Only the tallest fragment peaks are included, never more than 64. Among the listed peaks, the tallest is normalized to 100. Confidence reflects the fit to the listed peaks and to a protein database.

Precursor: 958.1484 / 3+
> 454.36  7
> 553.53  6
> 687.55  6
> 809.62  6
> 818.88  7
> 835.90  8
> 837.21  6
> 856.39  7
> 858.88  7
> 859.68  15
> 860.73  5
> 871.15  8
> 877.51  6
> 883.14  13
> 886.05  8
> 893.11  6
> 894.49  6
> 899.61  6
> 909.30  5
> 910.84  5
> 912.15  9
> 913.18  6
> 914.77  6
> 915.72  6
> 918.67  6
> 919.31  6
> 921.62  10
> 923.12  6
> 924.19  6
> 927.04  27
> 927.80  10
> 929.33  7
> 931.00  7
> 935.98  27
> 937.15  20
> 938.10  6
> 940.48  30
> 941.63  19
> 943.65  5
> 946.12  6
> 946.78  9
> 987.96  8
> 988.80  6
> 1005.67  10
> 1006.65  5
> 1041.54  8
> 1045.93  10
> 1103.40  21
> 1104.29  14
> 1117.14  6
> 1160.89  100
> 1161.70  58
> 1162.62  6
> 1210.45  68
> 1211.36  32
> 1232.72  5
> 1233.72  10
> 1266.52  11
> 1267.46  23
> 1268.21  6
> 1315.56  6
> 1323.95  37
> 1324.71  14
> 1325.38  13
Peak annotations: [(454.36, "b4"), (553.53, "b5"), (687.55, "y12^2"), (809.62, "y14^2"), (871.15, "b15^2"), (883.14, "y23^3"), (931.00, "y16^2"), (987.96, "y17^2"), (1045.93, "y18^2"), (1103.40, "y19^2"), (1160.89, "y20^2"), (1210.45, "y21^2"), (1266.52, "y22^2"), (1323.95, "y23^2")]
Putative peptide: IINLVDDDNNEEDIKISEEDIVISK
Confidence in the match: 99%
Calculated mass: 2871.4237 Da | Precursor mass error: -0.1 ppm | Intensity explained: 36% | Cleavages seen: 11 of 24 | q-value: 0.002 | Measured neutral mass: 2871.423 Da | Residues the ladder does not order: N10-E11, E12-D13, I14-K15, I16-K25

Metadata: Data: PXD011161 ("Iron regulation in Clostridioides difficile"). Sample organism: Clostridioides difficile 050-P50-2011. Sample conditions: material: cells (cytoplasmic proteome); genotype: wild type; treatment: low iron; dose: 0.2 µM iron; time: exponential growth phase; medium: Clostridium difficile minimal medium (CDMM). The sample was digested using trypsin. MS instrument: LTQ Orbitrap Elite | fragmentation: CID. Fragment m/z values are accurate only to about 0.5.